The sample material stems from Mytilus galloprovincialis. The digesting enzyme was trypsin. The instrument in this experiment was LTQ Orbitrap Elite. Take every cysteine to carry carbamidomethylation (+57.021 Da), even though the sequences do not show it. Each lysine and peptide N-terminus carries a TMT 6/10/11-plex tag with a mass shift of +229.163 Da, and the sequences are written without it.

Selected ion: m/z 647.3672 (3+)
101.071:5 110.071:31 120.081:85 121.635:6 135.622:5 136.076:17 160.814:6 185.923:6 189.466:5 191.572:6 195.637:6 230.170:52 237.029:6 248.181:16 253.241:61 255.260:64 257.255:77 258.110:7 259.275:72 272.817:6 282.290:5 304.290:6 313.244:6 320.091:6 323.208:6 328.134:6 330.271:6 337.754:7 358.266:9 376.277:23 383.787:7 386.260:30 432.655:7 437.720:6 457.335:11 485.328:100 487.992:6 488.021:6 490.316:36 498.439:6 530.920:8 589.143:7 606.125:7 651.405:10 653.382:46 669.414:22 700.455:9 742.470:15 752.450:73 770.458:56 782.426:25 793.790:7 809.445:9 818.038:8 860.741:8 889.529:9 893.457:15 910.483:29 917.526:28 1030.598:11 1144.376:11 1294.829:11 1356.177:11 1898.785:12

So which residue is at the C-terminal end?
Residue: lysine (K).

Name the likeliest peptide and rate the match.
GVVPSTFLQEYNK
P(correct): 99%

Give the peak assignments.
376.277 y_1, 490.316 y_2, 653.382 y_3, 782.426 y_4, 910.483 y_5, 386.260 b_2, 485.328 b_3, 669.414 b_5, 770.458 b_6, 917.526 b_7, 1030.598 b_8, 893.457 y_5-NH3, 651.405 b_5-H2O, 752.450 b_6-H2O, 358.266 a_2, 457.335 a_3, 742.470 a_6, 889.529 a_7, 258.110 int. QE, 101.071 Imm-Q, 120.081 Imm-F, 136.076 Imm-Y, 230.170 cleaved tag

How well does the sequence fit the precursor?
The calculated m/z equals 647.3680; accordingly, the error equals -1.2 ppm.

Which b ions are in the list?
b2, b3, b5, b6, b7 and b8.

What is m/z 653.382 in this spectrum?
mz=653.382; ion=y_3; description=the last 3 residues (YNK), charge 1+